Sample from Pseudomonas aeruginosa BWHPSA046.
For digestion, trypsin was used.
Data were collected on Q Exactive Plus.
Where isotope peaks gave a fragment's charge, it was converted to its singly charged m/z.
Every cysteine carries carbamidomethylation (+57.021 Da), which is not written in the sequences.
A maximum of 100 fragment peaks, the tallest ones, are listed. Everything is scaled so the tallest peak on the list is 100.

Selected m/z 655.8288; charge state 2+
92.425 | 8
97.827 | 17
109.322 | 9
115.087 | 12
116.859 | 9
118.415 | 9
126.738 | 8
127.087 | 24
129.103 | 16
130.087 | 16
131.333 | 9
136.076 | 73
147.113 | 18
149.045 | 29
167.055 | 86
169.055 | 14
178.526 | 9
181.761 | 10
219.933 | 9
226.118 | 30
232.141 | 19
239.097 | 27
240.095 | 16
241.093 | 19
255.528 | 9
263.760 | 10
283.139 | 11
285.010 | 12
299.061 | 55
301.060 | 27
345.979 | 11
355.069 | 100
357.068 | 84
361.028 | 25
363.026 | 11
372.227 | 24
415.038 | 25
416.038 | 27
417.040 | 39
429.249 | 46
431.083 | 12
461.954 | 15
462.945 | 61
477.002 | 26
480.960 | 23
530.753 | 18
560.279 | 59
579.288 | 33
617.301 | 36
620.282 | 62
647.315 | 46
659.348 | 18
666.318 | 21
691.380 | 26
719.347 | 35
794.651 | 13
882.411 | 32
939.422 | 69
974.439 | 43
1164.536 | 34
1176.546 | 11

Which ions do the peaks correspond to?
147.11 [y1], 372.23 [y3], 429.25 [y4], 691.38 [y6], 620.28 [b5], 719.35 [b6], 882.41 [b7], 939.42 [b8], 1164.54 [b10], 129.10 [y1-H2O], 130.09 [y1-NH3], 974.44 [y9-NH3], 647.32 [precursor-NH3++], 283.14 [int GPQ], 136.08 [immonium Y]

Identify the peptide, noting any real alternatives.
* RYANDVYGPQK: 0.99

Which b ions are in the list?
b5, b6, b7, b8 and b10.

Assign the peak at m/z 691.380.
The peak at m/z 691.380 is y6: the last 6 residues (VYGPQK), charge 1+.